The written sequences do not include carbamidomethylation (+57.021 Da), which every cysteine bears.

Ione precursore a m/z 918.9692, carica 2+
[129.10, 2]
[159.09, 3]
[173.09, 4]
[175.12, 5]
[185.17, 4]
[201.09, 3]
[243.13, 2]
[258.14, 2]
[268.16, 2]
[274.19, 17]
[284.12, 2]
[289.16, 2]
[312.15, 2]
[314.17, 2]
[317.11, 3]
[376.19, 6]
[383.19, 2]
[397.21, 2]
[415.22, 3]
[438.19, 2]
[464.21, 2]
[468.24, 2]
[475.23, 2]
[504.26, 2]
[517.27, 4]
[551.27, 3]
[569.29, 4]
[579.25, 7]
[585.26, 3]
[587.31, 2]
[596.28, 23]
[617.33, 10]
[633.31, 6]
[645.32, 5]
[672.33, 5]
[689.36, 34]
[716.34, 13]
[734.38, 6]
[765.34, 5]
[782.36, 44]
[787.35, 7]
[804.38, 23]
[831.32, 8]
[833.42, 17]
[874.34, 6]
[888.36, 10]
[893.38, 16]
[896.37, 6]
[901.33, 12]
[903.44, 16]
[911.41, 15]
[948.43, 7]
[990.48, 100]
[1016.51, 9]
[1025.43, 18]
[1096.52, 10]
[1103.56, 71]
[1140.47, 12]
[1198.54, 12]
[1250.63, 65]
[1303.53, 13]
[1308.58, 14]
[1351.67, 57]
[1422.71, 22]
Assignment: TAIEATFISVDATGADVR
Estimated probability: 99%
Molecular formula: C79H129N21O29
Theoretical neutral mass: 1835.9265 Da
Precursor mass error: -1.4 ppm
Matched intensity: 57%
Backbone bonds with an ion: 12 of 17
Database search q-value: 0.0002
Protein: CREG-like beta-barrel domain-containing protein (PPAR00522_LOCUS5448, A0A7S0YCM5)
Observed mass: 1835.924 Da
Stretches of unproven order: T1-A2, I3-E4, A12-T13, G14-D16
Fragment ions:
m/z 175.12: y1+
m/z 274.19: y2+
m/z 517.27: y5+
m/z 689.36: y7+
m/z 804.38: y8+
m/z 903.44: y9+
m/z 990.48: y10+
m/z 1103.56: y11+
m/z 1250.63: y12+
m/z 1351.67: y13+
m/z 1422.71: y14+
m/z 173.09: b2+
m/z 415.22: b4+
m/z 587.31: b6+
m/z 734.38: b7+
m/z 672.33: y7-NH3+
m/z 787.35: y8-NH3+
m/z 268.16: b3-H2O+
m/z 397.21: b4-H2O+
m/z 468.24: b5-H2O+
m/z 569.29: b6-H2O+
m/z 201.09: EA internal
m/z 243.13: IE internal
m/z 314.17: AIE internal

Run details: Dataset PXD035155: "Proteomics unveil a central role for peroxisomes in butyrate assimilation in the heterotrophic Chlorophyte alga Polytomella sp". This one is from Polytomella sp. SAG 198.80. The digest was prepared with trypsin. Instrument: Q Exactive HF.